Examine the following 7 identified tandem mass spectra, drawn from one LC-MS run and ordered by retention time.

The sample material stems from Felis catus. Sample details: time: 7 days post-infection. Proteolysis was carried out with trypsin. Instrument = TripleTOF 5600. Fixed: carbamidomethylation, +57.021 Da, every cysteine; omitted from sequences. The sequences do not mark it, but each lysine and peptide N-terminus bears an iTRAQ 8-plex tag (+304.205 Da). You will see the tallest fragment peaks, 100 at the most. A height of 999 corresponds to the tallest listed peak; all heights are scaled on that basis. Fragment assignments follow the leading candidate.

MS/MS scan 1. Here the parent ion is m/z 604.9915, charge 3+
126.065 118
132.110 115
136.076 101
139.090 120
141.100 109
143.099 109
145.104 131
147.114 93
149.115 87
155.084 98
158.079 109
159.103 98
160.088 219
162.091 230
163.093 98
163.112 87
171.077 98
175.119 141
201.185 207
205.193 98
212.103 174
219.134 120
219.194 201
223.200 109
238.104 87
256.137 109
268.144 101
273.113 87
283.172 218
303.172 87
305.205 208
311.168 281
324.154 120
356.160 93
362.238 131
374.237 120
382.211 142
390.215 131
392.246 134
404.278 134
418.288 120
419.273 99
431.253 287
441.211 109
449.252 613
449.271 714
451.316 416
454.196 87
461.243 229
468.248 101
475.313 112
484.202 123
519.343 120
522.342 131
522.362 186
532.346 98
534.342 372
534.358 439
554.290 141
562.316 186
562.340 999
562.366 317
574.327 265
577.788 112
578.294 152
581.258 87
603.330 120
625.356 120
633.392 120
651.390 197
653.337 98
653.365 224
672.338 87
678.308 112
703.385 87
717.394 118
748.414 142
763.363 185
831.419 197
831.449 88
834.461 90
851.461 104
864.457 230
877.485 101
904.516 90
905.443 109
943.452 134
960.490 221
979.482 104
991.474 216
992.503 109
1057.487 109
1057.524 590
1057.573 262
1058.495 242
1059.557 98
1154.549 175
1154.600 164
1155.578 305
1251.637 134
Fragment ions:
* 175.119 = y1 +R
* 303.172 = y2 +Q
* 390.215 = y3 +S
* 461.243 = y4 +A
* 574.327 = y5 +L
* 831.419 = y7 +EQ
* 960.490 = y8 +E
* 1057.524 = y9 +P
* 1154.600 = y10 +P
* 577.788 = y10(2+)
* 1251.637 = y11 +P
* 392.246 = b1 +S
* 449.271 = b2 +G
* 562.340 = b3 +L
* 943.452 = y8-NH3
* 431.253 = b2-H2O
* 534.358 = a3
* 324.154 = internal PPE
* 484.202 = internal PEEQ
* 581.258 = internal PPEEQ
* 678.308 = internal PPPEEQ
* 578.294 = y10(2+) M+1
First choice: SGLPPPEEQLASQR
How sure: very strong, 99%
Molecular formula: C71[13C]7H129N22[15N]O26

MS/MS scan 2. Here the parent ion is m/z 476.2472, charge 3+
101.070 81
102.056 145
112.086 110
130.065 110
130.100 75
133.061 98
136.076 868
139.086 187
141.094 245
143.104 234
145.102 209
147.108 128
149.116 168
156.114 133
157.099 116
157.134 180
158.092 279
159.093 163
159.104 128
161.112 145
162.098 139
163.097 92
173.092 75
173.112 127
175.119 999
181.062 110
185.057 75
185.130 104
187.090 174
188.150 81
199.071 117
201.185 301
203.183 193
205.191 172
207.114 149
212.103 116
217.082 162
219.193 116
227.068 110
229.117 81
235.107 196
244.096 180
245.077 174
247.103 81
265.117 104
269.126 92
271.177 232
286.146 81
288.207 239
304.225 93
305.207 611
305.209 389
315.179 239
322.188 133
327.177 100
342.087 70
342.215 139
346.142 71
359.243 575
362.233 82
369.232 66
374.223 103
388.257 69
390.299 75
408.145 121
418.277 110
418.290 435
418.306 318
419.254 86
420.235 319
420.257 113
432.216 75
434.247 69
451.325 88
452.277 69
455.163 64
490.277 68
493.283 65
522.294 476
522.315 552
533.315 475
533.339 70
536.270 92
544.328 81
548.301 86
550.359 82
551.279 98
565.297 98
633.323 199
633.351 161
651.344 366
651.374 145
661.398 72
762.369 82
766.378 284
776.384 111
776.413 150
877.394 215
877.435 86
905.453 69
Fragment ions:
* 175.119 = y1 +R
* 288.207 = y2 +L
* 359.243 = y3 +A
* 522.294 = y4 +Y
* 651.344 = y5 +E
* 766.378 = y6 +D
* 418.290 = b1 +L
* 533.315 = b2 +D
* 776.413 = b4 +QD
* 905.453 = b5 +E
* 158.092 = y1-NH3
* 271.177 = y2-NH3
* 342.215 = y3-NH3
* 633.323 = y5-H2O
* 877.394 = y7-NH3
* 390.299 = a1
* 101.070 = immonium Q
* 102.056 = immonium E
* 112.086 = immonium R-NH3
* 136.076 = immonium Y
First choice: LDQDEYALR
How sure: very strong, 99%
Molecular formula: C55[13C]7H99N16[15N]O21

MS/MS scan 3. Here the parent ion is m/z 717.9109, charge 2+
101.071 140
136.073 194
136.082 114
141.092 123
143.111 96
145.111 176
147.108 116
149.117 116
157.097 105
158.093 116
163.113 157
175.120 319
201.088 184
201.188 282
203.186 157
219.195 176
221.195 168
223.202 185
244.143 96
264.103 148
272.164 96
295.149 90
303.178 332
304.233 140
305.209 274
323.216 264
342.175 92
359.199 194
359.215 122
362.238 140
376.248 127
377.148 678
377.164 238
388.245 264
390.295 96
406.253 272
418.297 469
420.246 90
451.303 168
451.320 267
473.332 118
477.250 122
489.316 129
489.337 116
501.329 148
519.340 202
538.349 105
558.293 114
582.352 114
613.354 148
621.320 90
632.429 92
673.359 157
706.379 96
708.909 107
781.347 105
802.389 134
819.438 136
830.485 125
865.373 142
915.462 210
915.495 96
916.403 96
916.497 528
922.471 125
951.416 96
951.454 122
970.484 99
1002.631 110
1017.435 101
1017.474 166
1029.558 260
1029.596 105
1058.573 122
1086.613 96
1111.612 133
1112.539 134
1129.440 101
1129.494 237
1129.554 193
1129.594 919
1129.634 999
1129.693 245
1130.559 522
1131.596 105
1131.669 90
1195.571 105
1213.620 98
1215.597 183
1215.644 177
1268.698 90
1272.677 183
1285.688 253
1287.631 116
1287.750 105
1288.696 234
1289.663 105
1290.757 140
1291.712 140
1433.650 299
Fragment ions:
* 175.120 = y1 +R
* 272.164 = y2 +P
* 359.199 = y3 +S
* 819.438 = y7
* 916.497 = y8 +P
* 1029.558 = y9 +L
* 406.253 = b1 +T
* 519.340 = b2 +L
* 158.093 = y1-NH3
* 342.175 = y3-NH3
* 802.389 = y7-NH3
* 501.329 = b2-H2O
* 708.909 = p-H2O(2+)
* 305.209 = intact tag
First choice: TLPVVFDSPR
How sure: strong, 90%
Molecular formula: C59[13C]7H107N16[15N]O18

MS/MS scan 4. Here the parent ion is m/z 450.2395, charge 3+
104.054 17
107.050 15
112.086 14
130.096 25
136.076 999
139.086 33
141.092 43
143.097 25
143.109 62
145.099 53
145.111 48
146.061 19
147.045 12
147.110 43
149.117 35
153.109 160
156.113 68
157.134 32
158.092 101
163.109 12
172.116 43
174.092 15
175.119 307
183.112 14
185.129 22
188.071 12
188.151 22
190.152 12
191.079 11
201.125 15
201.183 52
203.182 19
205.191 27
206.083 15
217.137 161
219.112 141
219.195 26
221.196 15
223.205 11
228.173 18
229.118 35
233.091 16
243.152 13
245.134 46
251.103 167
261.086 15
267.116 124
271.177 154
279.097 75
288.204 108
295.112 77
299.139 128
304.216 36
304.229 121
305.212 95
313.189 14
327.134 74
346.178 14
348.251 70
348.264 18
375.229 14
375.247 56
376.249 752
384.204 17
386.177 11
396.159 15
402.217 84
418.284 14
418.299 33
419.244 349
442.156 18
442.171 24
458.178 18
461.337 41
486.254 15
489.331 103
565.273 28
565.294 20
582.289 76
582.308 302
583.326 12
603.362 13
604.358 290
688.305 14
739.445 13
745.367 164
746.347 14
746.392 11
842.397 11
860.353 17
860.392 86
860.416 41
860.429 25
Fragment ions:
* 175.119 = y1 +R
* 288.204 = y2 +L
* 419.244 = y3 +M
* 582.308 = y4 +Y
* 745.367 = y5 +Y
* 860.392 = y6 +D
* 376.249 = b1 +A
* 489.331 = b2 +L
* 604.358 = b3 +D
* 158.092 = y1-NH3
* 271.177 = y2-NH3
* 402.217 = y3-NH3
* 565.273 = y4-NH3
* 842.397 = y6-H2O
* 348.251 = a1
* 461.337 = a2
* 201.125 = internal LD-CO
* 229.118 = internal LD
* 251.103 = internal DY-CO
* 267.116 = internal YM-CO
* 279.097 = internal DY
* 295.112 = internal YM
* 299.139 = internal YY-CO
* 327.134 = internal YY
* 104.054 = immonium M
* 112.086 = immonium R-NH3
* 136.076 = immonium Y
* 305.212 = intact tag
First choice: ALDYYMLR
How sure: very strong, 99%
Molecular formula: C55[13C]7H97N14[15N]O16S

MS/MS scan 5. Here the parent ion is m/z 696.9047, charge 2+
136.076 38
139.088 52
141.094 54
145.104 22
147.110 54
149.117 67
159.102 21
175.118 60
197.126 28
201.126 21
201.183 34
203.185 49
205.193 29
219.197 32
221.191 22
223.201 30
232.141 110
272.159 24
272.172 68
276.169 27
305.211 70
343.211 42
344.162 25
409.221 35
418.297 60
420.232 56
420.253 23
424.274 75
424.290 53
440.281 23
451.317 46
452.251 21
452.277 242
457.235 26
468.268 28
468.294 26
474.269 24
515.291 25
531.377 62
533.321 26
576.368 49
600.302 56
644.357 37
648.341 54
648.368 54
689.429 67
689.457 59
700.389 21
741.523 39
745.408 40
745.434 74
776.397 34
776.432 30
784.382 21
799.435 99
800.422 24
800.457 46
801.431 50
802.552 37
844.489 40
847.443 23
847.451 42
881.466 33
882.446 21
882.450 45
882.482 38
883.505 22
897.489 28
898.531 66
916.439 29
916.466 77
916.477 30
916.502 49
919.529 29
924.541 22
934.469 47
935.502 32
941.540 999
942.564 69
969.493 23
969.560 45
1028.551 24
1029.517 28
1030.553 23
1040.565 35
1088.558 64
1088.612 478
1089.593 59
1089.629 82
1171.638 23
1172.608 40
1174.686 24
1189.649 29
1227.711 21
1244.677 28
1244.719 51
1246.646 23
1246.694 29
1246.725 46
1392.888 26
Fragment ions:
* 175.118 = y1 +R
* 232.141 = y2 +G
* 474.269 = y4 +IE
* 745.408 = y7 +TGL
* 844.489 = y8 +V
* 941.540 = y9 +P
* 452.277 = b1 +F
* 344.162 = y3-NH3
* 457.235 = y4-NH3
* 424.290 = a1
* 272.159 = internal TGL
* 305.211 = intact tag
First choice: FPVTGLIEGR
How sure: very strong, 99%
Molecular formula: C57[13C]7H105N16[15N]O17

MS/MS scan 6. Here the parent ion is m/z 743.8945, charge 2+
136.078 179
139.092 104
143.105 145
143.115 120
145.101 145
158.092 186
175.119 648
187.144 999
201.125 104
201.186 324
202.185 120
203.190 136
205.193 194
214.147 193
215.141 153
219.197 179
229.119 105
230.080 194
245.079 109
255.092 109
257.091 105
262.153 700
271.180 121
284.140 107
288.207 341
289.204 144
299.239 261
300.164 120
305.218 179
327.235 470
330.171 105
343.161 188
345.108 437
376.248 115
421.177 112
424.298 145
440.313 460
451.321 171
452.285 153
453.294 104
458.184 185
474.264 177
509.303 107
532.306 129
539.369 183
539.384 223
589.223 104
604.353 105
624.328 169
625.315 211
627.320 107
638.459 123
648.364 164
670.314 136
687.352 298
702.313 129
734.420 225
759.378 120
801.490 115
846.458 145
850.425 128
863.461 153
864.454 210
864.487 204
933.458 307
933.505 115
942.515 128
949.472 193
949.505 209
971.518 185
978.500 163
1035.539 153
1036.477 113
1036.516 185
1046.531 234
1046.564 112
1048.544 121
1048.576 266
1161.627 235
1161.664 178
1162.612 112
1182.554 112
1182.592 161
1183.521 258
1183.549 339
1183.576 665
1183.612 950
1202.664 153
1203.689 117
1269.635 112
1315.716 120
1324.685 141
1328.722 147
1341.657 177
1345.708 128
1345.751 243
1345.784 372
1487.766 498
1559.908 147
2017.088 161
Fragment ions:
* 175.119 = y1 +R
* 288.207 = y2 +L
* 474.264 = y4 +GE
* 734.420 = y6 +FL
* 863.461 = y7 +E
* 978.500 = y8 +D
* 452.285 = b1 +F
* 509.303 = b2 +G
* 624.328 = b3 +D
* 158.092 = y1-NH3
* 271.180 = y2-NH3
First choice: FGDEFLGELR
How sure: strong, 90%
Molecular formula: C61[13C]7H103N16[15N]O20

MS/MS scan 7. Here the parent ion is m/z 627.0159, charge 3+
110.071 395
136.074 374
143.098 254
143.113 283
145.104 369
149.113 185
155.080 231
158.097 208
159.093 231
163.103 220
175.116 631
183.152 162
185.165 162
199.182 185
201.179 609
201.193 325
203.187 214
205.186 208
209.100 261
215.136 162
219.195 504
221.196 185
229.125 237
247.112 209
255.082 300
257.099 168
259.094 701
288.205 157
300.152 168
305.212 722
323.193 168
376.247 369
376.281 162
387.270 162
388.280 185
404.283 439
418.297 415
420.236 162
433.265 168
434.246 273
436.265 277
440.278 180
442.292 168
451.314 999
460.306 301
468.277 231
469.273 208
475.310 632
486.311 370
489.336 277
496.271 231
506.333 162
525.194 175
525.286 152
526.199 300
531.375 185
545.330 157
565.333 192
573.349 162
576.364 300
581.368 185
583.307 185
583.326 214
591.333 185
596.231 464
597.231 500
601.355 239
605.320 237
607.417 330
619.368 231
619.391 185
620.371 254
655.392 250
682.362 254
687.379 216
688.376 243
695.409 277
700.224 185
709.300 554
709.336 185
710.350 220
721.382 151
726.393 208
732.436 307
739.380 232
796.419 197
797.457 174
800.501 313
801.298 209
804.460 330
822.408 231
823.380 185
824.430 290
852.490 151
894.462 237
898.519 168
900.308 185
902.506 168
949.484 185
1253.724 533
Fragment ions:
* 175.116 = y1 +R
* 288.205 = y2 +I
* 387.270 = y3 +V
* 688.376 = y6 +VSD
* 898.519 = y8 +PI
* 434.246 = b1 +E
* 682.362 = b3 +FT
* 739.380 = b4 +G
* 852.490 = b5 +L
* 721.382 = b4-H2O
First choice: EFTGLEPIVSDVIR
How sure: strong, 90%
Molecular formula: C78[13C]7H139N20[15N]O26